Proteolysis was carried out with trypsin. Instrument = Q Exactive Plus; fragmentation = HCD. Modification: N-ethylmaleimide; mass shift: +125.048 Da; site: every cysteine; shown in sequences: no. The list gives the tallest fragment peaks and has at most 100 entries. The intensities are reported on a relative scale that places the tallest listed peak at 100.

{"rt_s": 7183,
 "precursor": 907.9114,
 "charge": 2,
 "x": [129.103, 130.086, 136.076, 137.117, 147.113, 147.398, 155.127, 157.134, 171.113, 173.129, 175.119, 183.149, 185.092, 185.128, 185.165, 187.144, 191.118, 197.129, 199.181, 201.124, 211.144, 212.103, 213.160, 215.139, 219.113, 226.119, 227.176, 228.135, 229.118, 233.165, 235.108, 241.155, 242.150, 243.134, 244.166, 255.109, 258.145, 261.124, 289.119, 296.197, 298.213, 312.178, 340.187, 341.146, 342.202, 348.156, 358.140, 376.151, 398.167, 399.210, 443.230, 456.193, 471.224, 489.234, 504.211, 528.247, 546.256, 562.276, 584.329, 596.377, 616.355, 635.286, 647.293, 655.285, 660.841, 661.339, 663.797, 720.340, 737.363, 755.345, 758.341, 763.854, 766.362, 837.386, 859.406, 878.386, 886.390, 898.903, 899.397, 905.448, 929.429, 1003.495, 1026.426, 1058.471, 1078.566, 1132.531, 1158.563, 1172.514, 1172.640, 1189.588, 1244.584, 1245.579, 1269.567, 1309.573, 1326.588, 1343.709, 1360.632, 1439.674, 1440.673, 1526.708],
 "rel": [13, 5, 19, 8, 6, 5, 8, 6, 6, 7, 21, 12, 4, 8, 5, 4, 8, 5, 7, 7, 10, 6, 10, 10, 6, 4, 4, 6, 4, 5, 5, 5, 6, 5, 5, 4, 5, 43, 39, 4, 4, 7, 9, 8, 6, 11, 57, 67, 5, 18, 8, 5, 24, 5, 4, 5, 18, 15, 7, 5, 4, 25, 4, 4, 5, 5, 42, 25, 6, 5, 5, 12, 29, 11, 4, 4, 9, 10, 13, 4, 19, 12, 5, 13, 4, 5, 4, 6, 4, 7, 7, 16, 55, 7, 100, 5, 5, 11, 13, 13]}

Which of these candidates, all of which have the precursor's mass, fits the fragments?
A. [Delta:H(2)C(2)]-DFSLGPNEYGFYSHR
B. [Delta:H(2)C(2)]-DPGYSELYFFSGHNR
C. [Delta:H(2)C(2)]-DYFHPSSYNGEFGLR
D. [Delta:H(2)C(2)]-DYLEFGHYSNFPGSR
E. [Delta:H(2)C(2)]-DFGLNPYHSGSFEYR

Choose A, [Delta:H(2)C(2)]-DFSLGPNEYGFYSHR.

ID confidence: very likely
Fragment annotation: imm(Y) at 136.08, internal LG at 171.11, internal SL-CO at 173.13, y(1)+ at 175.12, internal SL at 201.12, internal PN at 212.10, internal FS at 235.11, internal SLG at 258.15, a(2)+ at 261.12, b(2)+ at 289.12, y(2)+ at 312.18, internal PNE at 341.15, a(3)+ at 348.16, b(3)-H2O+ at 358.14, b(3)+ at 376.15, internal GPNE at 398.17, y(3)+ at 399.21, b(4)-H2O+ at 471.22, b(4)+ at 489.23, internal PNEY at 504.21, b(5)-H2O+ at 528.25, b(5)+ at 546.26, y(4)+ at 562.28, y(10)++ at 635.29, y(11)-NH3++ at 655.29, y(11)++ at 663.80, y(12)++ at 720.34, y(13)-NH3++ at 755.35, y(13)++ at 763.85, y(6)+ at 766.36, y(14)++ at 837.39, b(8)+ at 886.39, prec-H2O++ at 898.90, prec-NH3++ at 899.40, y(7)+ at 929.43, y(8)+ at 1058.47, y(9)+ at 1172.51, y(10)+ at 1269.57, y(11)+ at 1326.59, y(12)+ at 1439.67, y(12)+ M+1 at 1440.67, y(13)+ at 1526.71